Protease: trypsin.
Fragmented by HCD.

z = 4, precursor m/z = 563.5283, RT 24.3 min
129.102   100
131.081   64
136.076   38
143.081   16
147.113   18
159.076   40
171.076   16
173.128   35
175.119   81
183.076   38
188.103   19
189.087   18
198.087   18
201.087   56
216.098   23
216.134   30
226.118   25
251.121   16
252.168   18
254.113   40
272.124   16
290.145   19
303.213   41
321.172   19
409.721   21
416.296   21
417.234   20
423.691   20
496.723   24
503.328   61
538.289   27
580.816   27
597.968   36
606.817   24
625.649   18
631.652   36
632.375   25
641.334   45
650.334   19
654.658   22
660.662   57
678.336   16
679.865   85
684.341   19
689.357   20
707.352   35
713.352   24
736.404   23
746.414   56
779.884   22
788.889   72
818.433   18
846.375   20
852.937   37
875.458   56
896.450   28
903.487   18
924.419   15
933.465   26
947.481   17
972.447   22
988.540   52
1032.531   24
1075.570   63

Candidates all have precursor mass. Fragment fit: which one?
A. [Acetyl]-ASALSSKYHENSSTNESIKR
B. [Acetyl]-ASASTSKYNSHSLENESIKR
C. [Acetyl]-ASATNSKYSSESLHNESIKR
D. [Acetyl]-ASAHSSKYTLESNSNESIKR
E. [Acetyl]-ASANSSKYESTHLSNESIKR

B

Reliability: 0.99
Peak annotations: {"131.081": "internal SA-CO", "136.076": "Y immonium", "159.076": "internal SA", "171.076": "internal ST-H2O", "175.119": "y1", "183.076": "b2-H2O", "189.087": "internal ST", "201.087": "b2", "216.134": "internal SK", "252.168": "y4++", "254.113": "b3-H2O", "272.124": "b3", "303.213": "y2", "416.296": "y3", "503.328": "y4", "538.289": "y9++", "597.968": "y15+++", "606.817": "y10++", "631.652": "y16+++", "632.375": "y5", "641.334": "y11-H2O++", "650.334": "y11++", "660.662": "y17+++", "684.341": "y18+++", "707.352": "y12++", "713.352": "y19+++", "746.414": "y6", "779.884": "y13-H2O++", "788.889": "y13++", "852.937": "y14++", "875.458": "y7", "896.450": "y15++", "988.540": "y8", "1075.570": "y9"}